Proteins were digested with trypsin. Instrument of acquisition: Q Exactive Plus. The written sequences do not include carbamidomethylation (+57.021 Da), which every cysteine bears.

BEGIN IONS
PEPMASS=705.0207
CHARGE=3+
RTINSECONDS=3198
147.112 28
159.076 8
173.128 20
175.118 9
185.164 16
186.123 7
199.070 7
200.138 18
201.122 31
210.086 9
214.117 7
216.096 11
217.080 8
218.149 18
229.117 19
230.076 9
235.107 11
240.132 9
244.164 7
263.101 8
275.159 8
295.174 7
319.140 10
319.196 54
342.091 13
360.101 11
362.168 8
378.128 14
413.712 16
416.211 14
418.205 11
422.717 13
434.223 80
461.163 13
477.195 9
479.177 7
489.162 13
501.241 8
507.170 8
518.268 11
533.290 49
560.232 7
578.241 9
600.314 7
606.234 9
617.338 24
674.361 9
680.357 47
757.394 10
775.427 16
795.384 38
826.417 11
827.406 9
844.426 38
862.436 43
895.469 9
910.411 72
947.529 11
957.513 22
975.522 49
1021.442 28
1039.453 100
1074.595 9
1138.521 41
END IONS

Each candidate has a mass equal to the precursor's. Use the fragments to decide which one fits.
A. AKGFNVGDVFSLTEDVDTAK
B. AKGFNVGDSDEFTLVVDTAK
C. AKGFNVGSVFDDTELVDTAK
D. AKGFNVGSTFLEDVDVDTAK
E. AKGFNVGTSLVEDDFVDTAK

The answer is E.

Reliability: 0.99
Fragment matches:
147.112  y1
159.076  internal GT
186.123  internal KG
199.070  internal DT-18
200.138  b2
201.122  y2-17
214.117  internal NV
217.080  internal DT
218.149  y2
229.117  internal VE
235.107  internal DF-28
240.132  b3-17
263.101  internal DF
319.140  internal GFN
319.196  y3
342.091  internal EDD-18
360.101  internal EDD
362.168  internal DFV
378.128  internal DDF
416.211  y4-18
418.205  internal GFNV
422.717  b9-18(2+)
434.223  y4
477.195  internal DDFV
501.241  b5-17
507.170  internal EDDF
518.268  b5
533.290  y5
600.314  b6-17
617.338  b6
674.361  b7
680.357  y6
757.394  b8-18
795.384  y7
844.426  b9-18
862.436  b9
910.411  y8
947.529  a10
957.513  b10-18
975.522  b10
1021.442  y9-18
1039.453  y9
1074.595  b11
1138.521  y10